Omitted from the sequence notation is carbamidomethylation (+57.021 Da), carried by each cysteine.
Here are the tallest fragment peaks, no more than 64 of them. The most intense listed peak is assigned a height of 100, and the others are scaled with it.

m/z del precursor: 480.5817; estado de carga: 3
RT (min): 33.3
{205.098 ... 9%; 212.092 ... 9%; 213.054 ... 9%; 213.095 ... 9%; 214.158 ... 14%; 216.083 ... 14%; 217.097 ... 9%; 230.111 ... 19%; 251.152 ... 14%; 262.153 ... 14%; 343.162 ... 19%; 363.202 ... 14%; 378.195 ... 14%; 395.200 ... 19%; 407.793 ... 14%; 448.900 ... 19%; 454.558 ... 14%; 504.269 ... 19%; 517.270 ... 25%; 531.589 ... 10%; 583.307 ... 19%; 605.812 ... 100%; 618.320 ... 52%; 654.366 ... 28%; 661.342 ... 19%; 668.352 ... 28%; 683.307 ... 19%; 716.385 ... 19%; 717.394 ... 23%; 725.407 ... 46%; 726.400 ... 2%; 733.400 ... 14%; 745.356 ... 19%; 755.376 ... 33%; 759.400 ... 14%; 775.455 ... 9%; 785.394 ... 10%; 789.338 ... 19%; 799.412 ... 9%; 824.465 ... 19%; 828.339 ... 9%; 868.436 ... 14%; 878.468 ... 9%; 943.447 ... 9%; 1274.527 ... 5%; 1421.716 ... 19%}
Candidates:
  TQNDLLHTENVR: 90%
Modified residues: none
Molecular formula: C59H98N20O22
Calculated monoisotopic mass: 1438.7165 Da
Cleavages seen: 4 of 11
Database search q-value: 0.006
Neutral mass: 1438.723 Da
Labelled peaks: 230.111 is b2 | 343.162 is internal NDL | 378.195 is y6(2+) | 517.270 is y4 | 605.812 is y10(2+) | 618.320 is y5 | 755.376 is y6

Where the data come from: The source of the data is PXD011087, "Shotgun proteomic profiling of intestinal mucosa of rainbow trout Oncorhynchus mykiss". Organism: Oncorhynchus mykiss. Experimental condition: material: posterior intestinal mucosa; treatment: Yersinia ruckeri biotype 1 (CSF007-82) bath exposure; time: 3 days post exposure; extract: FASP tryptic digest. Digestion of the proteins employed trypsin. The mass spectrometer was TripleTOF 5600.